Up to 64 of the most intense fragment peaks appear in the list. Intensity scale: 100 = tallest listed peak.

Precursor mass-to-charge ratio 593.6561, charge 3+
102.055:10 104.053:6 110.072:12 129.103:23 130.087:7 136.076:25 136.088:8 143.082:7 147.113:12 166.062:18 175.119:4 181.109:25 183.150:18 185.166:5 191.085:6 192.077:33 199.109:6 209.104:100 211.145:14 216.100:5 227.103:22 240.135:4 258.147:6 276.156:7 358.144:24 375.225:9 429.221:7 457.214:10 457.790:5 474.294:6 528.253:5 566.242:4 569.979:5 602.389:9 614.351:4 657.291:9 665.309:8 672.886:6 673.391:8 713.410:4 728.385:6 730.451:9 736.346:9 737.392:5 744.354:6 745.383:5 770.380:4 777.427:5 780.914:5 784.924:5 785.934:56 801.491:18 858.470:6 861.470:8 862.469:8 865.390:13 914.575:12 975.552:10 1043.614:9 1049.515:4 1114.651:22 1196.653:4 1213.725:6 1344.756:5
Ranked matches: {"AHPEMVAELAQKVVEK": "confident"}
Theoretical neutral mass: 1777.9397 Da; Matched intensity: 69%; Bonds covered: 14 of 15; Source protein: Protein RecA (recA, A0A1M6KZH3); Residues the ladder does not order: P3-E4
Fragment matches:
102.055 10 E immonium
104.053 6 M immonium
110.072 12 H immonium
129.103 23 y1-18
130.087 7 y1-17
136.076 25 unknown
136.088 8 unknown
143.082 7 unknown
147.113 12 y1
166.062 18 unknown
175.119 4 unknown
181.109 25 a2
183.150 18 unknown
185.166 5 unknown
191.085 6 unknown
192.077 33 unknown
199.109 6 int. PE-28
209.104 100 b2
211.145 14 unknown
216.100 5 unknown
227.103 22 int. PE
240.135 4 unknown
258.147 6 y2-18
276.156 7 y2
358.144 24 int. PEM
375.225 9 y3
429.221 7 unknown
457.214 10 int. PEMV
457.790 5 y8^2
474.294 6 y4
528.253 5 int. PEMVA
566.242 4 b5
569.979 5 y15^3
602.389 9 y5
614.351 4 unknown
657.291 9 int. PEMVAE
665.309 8 b6
672.886 6 y12^2
673.391 8 y12^2 isotope
713.410 4 unknown
728.385 6 unknown
730.451 9 y6
736.346 9 b7
737.392 5 unknown
744.354 6 unknown
745.383 5 unknown
770.380 4 unknown
777.427 5 y14-17^2
780.914 5 unknown
784.924 5 unknown
785.934 56 y14^2
801.491 18 y7
858.470 6 unknown
861.470 8 unknown
862.469 8 unknown
865.390 13 b8
914.575 12 y8
975.552 10 unknown
1043.614 9 y9
1049.515 4 b10
1114.651 22 y10
1196.653 4 unknown
1213.725 6 y11
1344.756 5 y12

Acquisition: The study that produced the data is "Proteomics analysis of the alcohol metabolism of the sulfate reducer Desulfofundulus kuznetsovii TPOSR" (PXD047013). The biological material was derived from Desulfofundulus sp. TPOSR. Sample conditions: strain: TPOSR (DSM 110707); genome: GCF_011393055.1; material: cells; treatment: lactate (20 mM) as electron donor; time: mid-exponential phase. The peptides result from digestion with trypsin. Fragmentation was carried out by HCD, with Orbitrap Exploris 480 as the instrument.